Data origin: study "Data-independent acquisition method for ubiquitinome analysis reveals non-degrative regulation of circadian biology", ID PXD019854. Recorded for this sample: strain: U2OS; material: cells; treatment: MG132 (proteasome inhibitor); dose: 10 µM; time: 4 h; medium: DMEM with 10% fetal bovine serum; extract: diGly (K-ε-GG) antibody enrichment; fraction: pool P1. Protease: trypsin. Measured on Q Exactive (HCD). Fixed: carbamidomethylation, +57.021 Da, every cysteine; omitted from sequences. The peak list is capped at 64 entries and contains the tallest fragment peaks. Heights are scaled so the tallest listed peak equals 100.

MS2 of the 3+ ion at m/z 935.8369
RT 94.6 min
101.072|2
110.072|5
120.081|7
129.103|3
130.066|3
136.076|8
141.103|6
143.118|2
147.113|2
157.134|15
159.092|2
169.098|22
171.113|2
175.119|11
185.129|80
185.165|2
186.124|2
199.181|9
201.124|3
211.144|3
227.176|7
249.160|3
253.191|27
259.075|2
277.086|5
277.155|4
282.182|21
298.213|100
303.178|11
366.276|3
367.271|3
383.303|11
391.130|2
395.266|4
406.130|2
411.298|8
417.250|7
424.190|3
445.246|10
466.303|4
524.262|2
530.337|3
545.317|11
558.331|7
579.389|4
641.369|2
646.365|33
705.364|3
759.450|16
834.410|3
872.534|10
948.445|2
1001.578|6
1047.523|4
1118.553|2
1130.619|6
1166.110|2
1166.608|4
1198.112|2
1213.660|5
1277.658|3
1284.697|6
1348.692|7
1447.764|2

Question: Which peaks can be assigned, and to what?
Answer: y(1) = 175.12, y(2) = 303.18, y(3) = 545.32, y(4) = 646.37, y(5) = 759.45, y(6) = 872.53, y(7) = 1001.58, y(8) = 1130.62, y(9) = 1277.66, y(10) = 1348.69, y(11) = 1447.76, y(19)++ = 1198.11, b(2) = 185.13, b(3) = 298.21, b(4) = 411.30, b(6) = 579.39, y(9)-CH4SO = 1213.66, y(10)-CH4SO = 1284.70, y(19)-CH4SO++ = 1166.11, a(2) = 157.13, a(4) = 383.30, internal PA-CO = 141.10, internal VA-CO = 143.12, internal PA = 169.10, internal VA = 171.11, internal LL-CO = 199.18, internal LP = 211.14, internal LL = 227.18, internal IY-CO = 249.16, internal M(ox)E-H2O = 259.08, internal M(ox)E = 277.09, internal IY = 277.16, internal LPA = 282.18, internal M(ox)EN = 391.13, internal ALLP = 395.27, internal M(ox)EE = 406.13, internal YLM(ox) = 424.19, internal PAIY = 445.25, internal PAIYL = 558.33, internal PAIYLM(ox) = 705.36, immonium Q = 101.07, immonium Y = 136.08, y(19)-CH4SO++ M+1 = 1166.61

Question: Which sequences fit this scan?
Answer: LALLPAIYLM(ox)ENVAM(ox)EELITK(gg)QR 99%